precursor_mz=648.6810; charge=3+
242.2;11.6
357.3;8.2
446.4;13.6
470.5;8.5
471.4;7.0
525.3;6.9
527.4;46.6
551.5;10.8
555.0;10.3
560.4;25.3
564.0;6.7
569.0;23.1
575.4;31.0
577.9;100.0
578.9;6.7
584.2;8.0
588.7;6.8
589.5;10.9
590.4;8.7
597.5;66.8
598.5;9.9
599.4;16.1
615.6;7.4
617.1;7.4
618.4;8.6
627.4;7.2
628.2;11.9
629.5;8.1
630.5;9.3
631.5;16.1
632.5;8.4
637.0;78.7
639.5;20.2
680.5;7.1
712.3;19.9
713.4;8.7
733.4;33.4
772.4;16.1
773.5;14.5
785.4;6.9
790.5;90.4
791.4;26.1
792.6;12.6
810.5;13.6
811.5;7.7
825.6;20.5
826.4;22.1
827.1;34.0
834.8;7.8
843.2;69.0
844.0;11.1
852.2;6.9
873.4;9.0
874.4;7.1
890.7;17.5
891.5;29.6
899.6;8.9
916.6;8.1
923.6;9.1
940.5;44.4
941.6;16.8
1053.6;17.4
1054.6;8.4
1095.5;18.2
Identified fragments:
242.2,b2
446.4,y9++
527.4,b9++
560.4,y11++
569.0,b10-H2O++
577.9,b10++
589.5,y5
597.5,b11-H2O++
599.4,b5
617.1,y12++
712.3,b6
713.4,b6 isotope
733.4,y7
772.4,y8-H2O
790.5,y8
791.4,y8 isotope
825.6,b7
843.2,b16++
852.2,y16++
873.4,y9-H2O
890.7,b17-H2O++
891.5,y9
899.6,b17++
940.5,b8
941.6,b8 isotope
1053.6,b9
1054.6,b9 isotope
Call: IQDIEIIDLTGSGNNTLK
Probability: 80%
Next best: IQDIEIIDITGSGNNTLK 20%
Measured neutral mass: 1943.021 Da

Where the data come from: The study's record names Bathymodiolus thermophilus and Bathymodiolus azoricus. Experimental condition: material: gill tissue. The protein sample was treated with trypsin for digestion. MS2 resolution: low (0.5 m/z tolerance).